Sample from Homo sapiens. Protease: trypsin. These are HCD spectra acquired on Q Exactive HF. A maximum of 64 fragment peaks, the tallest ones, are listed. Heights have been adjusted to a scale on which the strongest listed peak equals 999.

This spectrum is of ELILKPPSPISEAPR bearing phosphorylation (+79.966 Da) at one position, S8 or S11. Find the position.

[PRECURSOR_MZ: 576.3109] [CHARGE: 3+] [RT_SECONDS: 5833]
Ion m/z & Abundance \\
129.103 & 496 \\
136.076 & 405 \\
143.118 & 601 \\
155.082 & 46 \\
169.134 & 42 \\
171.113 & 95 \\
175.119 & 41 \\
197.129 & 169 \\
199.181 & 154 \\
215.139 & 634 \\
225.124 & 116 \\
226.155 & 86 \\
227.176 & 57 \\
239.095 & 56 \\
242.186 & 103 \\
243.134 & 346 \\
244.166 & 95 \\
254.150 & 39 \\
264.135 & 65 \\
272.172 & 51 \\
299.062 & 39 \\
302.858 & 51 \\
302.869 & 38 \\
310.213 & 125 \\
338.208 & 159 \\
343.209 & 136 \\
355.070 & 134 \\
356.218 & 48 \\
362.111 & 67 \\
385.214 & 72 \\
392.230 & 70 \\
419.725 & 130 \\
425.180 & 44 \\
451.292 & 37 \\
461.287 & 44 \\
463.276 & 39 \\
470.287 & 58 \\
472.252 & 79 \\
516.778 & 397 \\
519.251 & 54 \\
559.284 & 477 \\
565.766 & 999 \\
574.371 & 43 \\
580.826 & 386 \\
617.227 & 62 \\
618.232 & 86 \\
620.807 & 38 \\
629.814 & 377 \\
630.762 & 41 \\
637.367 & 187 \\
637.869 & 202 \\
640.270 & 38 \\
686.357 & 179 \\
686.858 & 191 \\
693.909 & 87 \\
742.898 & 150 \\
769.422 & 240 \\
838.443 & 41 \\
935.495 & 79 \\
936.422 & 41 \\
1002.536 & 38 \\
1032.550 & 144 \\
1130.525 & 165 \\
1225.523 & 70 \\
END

Checked against y7²⁺ at 385.214, y5 at 559.284 and y7 at 769.422: S8 fits, no fit for S11. The residue carrying it is S8: ELILKPPS[Phospho]PISEAPR.

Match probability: 99%
Peaks accounted for: 175.12 y1, 272.17 y2, 343.21 y3, 472.25 y4, 559.28 y5, 769.42 y7, 385.21 y7²⁺, 936.42 y8, 1130.53 y10, 565.77 y10²⁺, 629.81 y11²⁺, 686.36 y12²⁺, 742.90 y13²⁺, 243.13 b2, 356.22 b3, 838.44 y8-H3PO4, 419.73 y8-H3PO4²⁺, 935.50 y9-H3PO4, 1032.55 y10-H3PO4, 516.78 y10-H3PO4²⁺, 580.83 y11-H3PO4²⁺, 620.81 y11-H2O²⁺, 637.37 y12-H3PO4²⁺, 693.91 y13-H3PO4²⁺, 225.12 b2-H2O, 338.21 b3-H2O, 451.29 b4-H2O, 215.14 a2, 199.18 internal LI-CO, 226.16 internal KP, 227.18 internal LI, 242.19 internal LK, 362.11 internal PPS[Phospho], 637.87 y12-H3PO4²⁺ M+1, 686.86 y12²⁺ M+1